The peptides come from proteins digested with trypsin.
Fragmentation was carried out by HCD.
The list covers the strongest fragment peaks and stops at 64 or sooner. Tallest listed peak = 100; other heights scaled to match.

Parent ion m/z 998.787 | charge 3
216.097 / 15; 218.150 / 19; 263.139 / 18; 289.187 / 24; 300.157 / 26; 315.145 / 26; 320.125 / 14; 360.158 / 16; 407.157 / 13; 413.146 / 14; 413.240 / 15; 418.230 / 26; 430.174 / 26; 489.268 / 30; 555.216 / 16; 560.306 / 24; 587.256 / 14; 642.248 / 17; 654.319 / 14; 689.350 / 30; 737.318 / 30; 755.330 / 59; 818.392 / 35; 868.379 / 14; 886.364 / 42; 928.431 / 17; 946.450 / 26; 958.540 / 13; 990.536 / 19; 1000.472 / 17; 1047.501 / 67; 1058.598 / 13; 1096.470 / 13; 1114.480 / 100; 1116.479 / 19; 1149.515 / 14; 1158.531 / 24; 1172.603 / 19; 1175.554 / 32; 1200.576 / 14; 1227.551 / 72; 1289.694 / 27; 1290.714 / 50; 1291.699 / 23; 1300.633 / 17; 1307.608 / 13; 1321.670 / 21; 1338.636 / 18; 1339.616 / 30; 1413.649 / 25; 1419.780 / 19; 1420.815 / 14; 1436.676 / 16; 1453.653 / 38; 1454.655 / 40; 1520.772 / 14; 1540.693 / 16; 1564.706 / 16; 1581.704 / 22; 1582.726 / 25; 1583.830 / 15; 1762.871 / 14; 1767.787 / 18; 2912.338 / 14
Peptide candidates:
1. HSTDNSLMLDIWQDYQTQEEAAEAAK 99%
Molecular formula: C127H192N34O48S | Bond coverage: 19 of 25 | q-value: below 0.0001
Fragment matches: 1114.480 is b10, 1227.551 is b11, 1047.501 is y10, 755.330 is b7, 886.364 is b8, 1454.655 is y13 13C, 1453.653 is y13, 818.392 is y8, 1175.554 is y11, 489.268 is y5, 689.350 is y7, 737.318 is b7-H2O, 418.230 is y4, 315.145 is internal-WQ, 946.450 is y9, 430.174 is internal-WQD, 1413.649 is b12, 289.187 is y3, 560.306 is y6, 1158.531 is y11-NH3, 1581.704 is y14, 218.150 is y2, 1767.787 is y15, 1338.636 is y12, 642.248 is b6, 928.431 is y9-H2O, 360.158 is internal-MLD, 555.216 is b5, 1096.470 is b10-H2O, 407.157 is internal-QDY